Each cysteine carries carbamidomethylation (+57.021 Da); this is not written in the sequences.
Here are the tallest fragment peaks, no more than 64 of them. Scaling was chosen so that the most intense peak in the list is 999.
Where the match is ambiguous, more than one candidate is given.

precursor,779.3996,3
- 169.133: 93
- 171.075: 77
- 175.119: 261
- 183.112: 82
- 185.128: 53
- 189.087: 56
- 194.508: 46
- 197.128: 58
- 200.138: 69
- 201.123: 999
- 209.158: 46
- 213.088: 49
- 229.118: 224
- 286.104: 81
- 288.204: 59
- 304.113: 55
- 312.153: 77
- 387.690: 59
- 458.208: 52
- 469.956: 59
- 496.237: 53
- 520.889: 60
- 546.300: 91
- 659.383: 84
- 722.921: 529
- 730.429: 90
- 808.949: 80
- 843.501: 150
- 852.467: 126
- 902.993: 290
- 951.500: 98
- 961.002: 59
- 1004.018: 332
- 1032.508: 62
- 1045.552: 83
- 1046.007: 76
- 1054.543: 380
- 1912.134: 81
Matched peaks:
a2: 201.123
y13 2+: 722.921
y20 2+: 1054.543
y19 2+: 1004.018
y17 2+: 902.993
y1: 175.119
b2: 229.118
y8: 843.501
y16 2+: 852.467
y18-H2O 2+: 951.500
y5: 546.300
y7: 730.429
y6: 659.383
y20-H2O 2+: 1045.552
internal TSD-H2O: 286.104
y15 2+: 808.949
internal TS-H2O: 171.075
b3-H2O: 312.153
internal AK: 200.138
internal TS: 189.087
internal TSD: 304.113
internal AL: 185.128
What it could be: {"DITSDTSGDFRNALLALAKGDR": 0.99}
Mods: none | Calculated mass: 2335.1768 Da | Mass error: +0.1 ppm | Residues the ladder does not order: D1-I2, S4-D5, G8-D9, F10-L14, A18-D21

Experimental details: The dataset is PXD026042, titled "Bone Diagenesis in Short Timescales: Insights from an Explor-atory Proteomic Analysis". Sample organism: Rattus rattus. Conditions of this sample: material: limb bone; extract: acid-insoluble guanidine hydrochloride extract. Proteins were digested with trypsin. Mass spectrometer: Q Exactive HF.